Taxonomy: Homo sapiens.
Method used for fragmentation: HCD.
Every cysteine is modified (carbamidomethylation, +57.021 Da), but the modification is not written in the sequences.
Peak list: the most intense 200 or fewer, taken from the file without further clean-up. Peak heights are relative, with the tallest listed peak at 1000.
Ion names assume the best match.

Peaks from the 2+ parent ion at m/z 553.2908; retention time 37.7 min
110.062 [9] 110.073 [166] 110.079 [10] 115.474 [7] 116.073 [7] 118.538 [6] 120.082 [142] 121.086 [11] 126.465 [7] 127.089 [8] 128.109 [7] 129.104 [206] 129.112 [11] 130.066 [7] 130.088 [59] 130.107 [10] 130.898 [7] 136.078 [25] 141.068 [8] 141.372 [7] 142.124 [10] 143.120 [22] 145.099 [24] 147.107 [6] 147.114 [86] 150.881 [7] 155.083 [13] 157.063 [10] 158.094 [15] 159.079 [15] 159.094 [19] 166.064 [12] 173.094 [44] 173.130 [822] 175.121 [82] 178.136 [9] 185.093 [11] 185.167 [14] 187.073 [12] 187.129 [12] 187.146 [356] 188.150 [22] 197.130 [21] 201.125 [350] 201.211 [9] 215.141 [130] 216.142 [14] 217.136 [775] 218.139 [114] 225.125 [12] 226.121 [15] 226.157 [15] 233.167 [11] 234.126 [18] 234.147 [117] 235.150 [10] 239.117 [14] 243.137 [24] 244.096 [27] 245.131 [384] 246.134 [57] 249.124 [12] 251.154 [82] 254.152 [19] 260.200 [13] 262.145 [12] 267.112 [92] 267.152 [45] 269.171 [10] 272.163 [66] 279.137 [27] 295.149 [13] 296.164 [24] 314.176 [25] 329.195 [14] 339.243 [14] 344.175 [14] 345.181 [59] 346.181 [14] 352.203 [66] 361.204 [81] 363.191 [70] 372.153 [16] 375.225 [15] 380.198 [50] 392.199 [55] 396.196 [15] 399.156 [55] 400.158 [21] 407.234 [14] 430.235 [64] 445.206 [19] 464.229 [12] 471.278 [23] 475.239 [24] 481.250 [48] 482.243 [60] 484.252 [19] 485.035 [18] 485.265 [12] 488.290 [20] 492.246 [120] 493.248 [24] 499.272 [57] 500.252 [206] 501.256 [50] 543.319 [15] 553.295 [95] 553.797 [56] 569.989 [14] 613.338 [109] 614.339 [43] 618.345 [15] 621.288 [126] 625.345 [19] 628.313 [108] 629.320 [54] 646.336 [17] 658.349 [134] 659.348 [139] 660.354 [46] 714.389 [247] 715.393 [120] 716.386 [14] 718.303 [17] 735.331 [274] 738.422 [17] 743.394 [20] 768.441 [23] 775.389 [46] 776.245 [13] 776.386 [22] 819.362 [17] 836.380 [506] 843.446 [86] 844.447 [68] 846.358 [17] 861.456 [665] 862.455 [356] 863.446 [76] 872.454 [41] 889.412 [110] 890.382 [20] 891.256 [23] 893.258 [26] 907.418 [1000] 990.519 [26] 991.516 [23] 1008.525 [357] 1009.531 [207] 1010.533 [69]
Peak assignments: 147.11 [y1 +K] | 234.15 [y2 +S] | 363.19 [y3 +E] | 500.25 [y4 +H] | 613.34 [y5 +L] | 714.39 [y6 +T] | 861.46 [y7 +F] | 1008.53 [y8 +F] | 245.13 [b2 +PF] | 392.20 [b3 +F] | 743.39 [b6 +TLH] | 129.10 [y1-H2O] | 130.09 [y1-NH3] | 345.18 [y3-H2O] | 482.24 [y4-H2O] | 843.45 [y7-H2O] | 990.52 [y8-H2O] | 475.24 [b4-H2O] | 217.14 [a2] | 553.30 [precursor²⁺] | 352.20 [internal TLH] | 380.20 [internal LHE] | 396.20 [internal FFT] | 481.25 [internal TLHE] | 499.27 [internal FTLH] | 110.07 [H immonium] | 120.08 [F immonium] | 121.09 [F immonium iso1] | 218.14 [a2 iso1] | 235.15 [y2 iso1] | 246.13 [b2 iso1] | 346.18 [y3-H2O iso1] | 501.26 [y4 iso1] | 553.80 [precursor²⁺ iso1] | 614.34 [y5 iso1] | 715.39 [y6 iso1] | 844.45 [y7-H2O iso1] | 862.46 [y7 iso1] | 991.52 [y8-H2O iso1] | 1009.53 [y8 iso1] | 1010.53 [y8 iso2]
Peptide: PFFTLHESK [99%]
Modifications: none
Molecular formula: C53H76N12O14
Theoretical neutral mass: 1104.5604 Da
Share of listed intensity explained: 46%
Protein: Dual specificity mitogen-activated protein kinase kinase 6 (MAP2K6, P52564)
Location: 312-320
Observed mass: 1104.567 Da
Residues the ladder does not order: none